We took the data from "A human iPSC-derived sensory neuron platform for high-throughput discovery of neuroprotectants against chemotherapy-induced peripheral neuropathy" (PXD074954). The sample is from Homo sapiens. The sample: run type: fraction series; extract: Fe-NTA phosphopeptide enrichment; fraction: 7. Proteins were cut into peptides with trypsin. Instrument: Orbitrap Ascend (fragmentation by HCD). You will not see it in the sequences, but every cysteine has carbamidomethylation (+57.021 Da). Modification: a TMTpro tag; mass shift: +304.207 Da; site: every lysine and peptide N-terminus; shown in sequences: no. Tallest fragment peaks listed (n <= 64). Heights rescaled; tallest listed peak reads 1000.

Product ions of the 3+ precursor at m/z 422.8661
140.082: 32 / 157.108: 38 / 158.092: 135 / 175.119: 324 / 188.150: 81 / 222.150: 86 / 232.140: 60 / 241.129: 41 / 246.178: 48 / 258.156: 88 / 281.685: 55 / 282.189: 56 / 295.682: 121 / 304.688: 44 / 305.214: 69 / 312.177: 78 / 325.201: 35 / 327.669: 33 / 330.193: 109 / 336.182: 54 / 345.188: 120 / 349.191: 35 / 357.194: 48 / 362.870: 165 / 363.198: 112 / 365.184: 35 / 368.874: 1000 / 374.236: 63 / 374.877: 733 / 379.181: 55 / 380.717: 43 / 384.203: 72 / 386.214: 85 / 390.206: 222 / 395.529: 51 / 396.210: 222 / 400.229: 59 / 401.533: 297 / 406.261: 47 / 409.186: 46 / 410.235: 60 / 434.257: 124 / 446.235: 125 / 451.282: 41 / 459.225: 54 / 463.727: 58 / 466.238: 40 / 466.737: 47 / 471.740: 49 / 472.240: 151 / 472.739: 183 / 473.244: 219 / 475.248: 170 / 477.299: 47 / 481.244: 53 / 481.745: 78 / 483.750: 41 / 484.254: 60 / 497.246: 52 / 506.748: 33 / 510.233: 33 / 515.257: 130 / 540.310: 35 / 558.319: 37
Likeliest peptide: ERS[Phospho]TSM[Oxidation]R
Probability correct: 98%
PTMs: phosphorylation on S3 and oxidation on M6
Elemental formula: C40[13C]7H85N14[15N]2O20PS
Theoretical neutral mass: 1265.5760 Da
Precursor error: +0.4 ppm
Cleavages seen: 5 of 6
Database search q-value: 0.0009
Protein match: Splicing regulatory glutamine/lysine-rich protein 1 (SREK1, Q8WXA9)
Position in protein: 433-439
Species: Homo sapiens
Identified fragments:
140.082: 32 <unassigned> / 157.108: 38 <y1-H2O> / 158.092: 135 <y1-NH3> / 175.119: 324 <y1> / 188.150: 81 <unassigned> / 222.150: 86 <unassigned> / 232.140: 60 <unassigned> / 241.129: 41 <unassigned> / 246.178: 48 <unassigned> / 258.156: 88 <y2-CH4SO> / 281.685: 55 <unassigned> / 282.189: 56 <unassigned> / 295.682: 121 <b2 2+> / 304.688: 44 <unassigned> / 305.214: 69 <intact tag> / 312.177: 78 <unassigned> / 325.201: 35 <unassigned> / 327.669: 33 <unassigned> / 330.193: 109 <b3-H3PO4 2+> / 336.182: 54 <unassigned> / 345.188: 120 <y3-CH4SO> / 349.191: 35 <unassigned> / 357.194: 48 <unassigned> / 362.870: 165 <unassigned> / 363.198: 112 <unassigned> / 365.184: 35 <unassigned> / 368.874: 1000 <unassigned> / 374.236: 63 <unassigned> / 374.877: 733 <unassigned> / 379.181: 55 <b3 2+> / 380.717: 43 <b4-H3PO4 2+> / 384.203: 72 <unassigned> / 386.214: 85 <unassigned> / 390.206: 222 <precursor-H3PO4 3+> / 395.529: 51 <unassigned> / 396.210: 222 <unassigned> / 400.229: 59 <unassigned> / 401.533: 297 <precursor-CH4SO 3+> / 406.261: 47 <a1> / 409.186: 46 <y3> / 410.235: 60 <unassigned> / 434.257: 124 <b1> / 446.235: 125 <y4-CH4SO> / 451.282: 41 <unassigned> / 459.225: 54 <unassigned> / 463.727: 58 <unassigned> / 466.238: 40 <unassigned> / 466.737: 47 <unassigned> / 471.740: 49 <unassigned> / 472.240: 151 <unassigned> / 472.739: 183 <unassigned> / 473.244: 219 <unassigned> / 475.248: 170 <unassigned> / 477.299: 47 <unassigned> / 481.244: 53 <unassigned> / 481.745: 78 <unassigned> / 483.750: 41 <unassigned> / 484.254: 60 <unassigned> / 497.246: 52 <unassigned> / 506.748: 33 <unassigned> / 510.233: 33 <y4> / 515.257: 130 <unassigned> / 540.310: 35 <unassigned> / 558.319: 37 <unassigned>